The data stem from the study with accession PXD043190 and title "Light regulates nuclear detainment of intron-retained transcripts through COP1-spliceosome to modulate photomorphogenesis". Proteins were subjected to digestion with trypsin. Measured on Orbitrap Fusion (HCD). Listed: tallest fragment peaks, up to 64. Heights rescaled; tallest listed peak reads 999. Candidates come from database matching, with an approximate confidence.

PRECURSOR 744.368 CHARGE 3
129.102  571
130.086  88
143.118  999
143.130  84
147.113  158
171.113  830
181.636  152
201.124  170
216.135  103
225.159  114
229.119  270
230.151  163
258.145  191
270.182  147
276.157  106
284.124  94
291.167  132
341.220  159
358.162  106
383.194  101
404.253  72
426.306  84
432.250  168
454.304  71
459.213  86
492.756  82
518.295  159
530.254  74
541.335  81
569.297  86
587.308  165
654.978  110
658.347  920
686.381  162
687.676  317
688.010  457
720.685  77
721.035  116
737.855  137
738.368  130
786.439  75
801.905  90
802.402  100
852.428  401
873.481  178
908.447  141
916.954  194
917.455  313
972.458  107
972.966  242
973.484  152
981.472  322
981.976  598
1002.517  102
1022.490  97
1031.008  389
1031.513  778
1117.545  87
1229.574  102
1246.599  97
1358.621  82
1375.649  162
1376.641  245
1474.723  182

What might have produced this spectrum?
AVVEETKVEEDESKPEGVEK 99%

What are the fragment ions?
y1-H2O: 129.102
y1-NH3: 130.086
a2: 143.118
y1: 147.113
b2: 171.113
internal-VE-CO: 201.124
internal-SK: 216.135
internal-VE: 229.119
internal-TK: 230.151
y2-H2O: 258.145
b3: 270.182
y2: 276.157
internal-VEE: 358.162
internal-PEGV: 383.194
y4: 432.250
internal-VEET: 459.213
y9-H2O++: 492.756
y6: 658.347
y18+++: 687.676
y18+++ isotope: 688.010
y13++: 737.855
precursor-H2O+++: 738.368
y7: 786.439
y14++: 801.905
y14++ isotope: 802.402
y15++: 852.428
y8: 873.481
y16-NH3++: 908.447
y16++: 916.954
y16++ isotope: 917.455
y17-H2O++: 972.458
y17-NH3++: 972.966
y17++: 981.472
y17++ isotope: 981.976
y9: 1002.517
y18-NH3++: 1022.490
y18++: 1031.008
y18++ isotope: 1031.513
y10: 1117.545
b11: 1229.574
y11: 1246.599
b12: 1358.621
y12: 1375.649
y12 isotope: 1376.641
y13: 1474.723